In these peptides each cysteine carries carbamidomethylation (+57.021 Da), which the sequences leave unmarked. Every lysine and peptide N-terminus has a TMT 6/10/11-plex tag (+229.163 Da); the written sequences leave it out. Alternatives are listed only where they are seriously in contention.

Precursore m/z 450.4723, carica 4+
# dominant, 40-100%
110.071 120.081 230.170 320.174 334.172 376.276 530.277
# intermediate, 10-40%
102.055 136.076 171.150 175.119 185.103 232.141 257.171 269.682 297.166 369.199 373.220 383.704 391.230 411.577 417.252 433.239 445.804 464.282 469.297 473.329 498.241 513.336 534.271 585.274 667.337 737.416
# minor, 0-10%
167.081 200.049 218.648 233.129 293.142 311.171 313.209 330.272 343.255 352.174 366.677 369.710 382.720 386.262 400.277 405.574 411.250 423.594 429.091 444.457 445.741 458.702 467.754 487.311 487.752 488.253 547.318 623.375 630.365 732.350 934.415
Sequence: GQDHVVSDFSEHGR
Est. probability: 99%
Alternatives: none in contention
Mods: only the fixed ones
Elemental formula: C73[13C]4H116N23[15N]O26
Calculated mass: 1797.8597 Da
Error: +0.2 ppm
Intensity explained: 47%
Bond coverage: 10 of 13
Protein match: Delta-1-pyrroline-5-carboxylate synthase (Aldh18a1, A0A8I6AAN3)
Position in protein: 766-779
Fragment ions: E immonium 102.055 | H immonium 110.071 | F immonium 120.081 | y1+ 175.119 | y3++ 185.103 | whole tag 230.170 | y2+ 232.141 | y5++ 293.142 | b4++ 334.172 | y3-NH3+ 352.174 | y6++ 366.677 | y3+ 369.199 | b5++ 383.704 | b6++ 433.239 | y8-H2O++ 458.702 | b7-H2O++ 467.754 | y4+ 498.241 | b3+ 530.277 | b8++ 534.271 | y5+ 585.274 | b4+ 667.337 | y6+ 732.350

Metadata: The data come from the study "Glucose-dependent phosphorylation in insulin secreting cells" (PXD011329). The sample was taken from Rattus norvegicus. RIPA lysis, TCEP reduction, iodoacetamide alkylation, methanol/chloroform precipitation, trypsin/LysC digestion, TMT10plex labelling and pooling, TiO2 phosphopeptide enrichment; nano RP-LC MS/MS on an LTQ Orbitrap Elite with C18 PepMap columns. The sample: strain: INS-1E; material: cell lysate; medium: Krebs-Ringer bicarbonate HEPES buffer; extract: TiO2 phosphopeptide-enriched; multiplexed conditions: high glucose 16.7 mM and low glucose 2.5 mM at 5, 30 and 60 min. The proteins had been digested by trypsin. MS/MS acquired on LTQ Orbitrap Elite.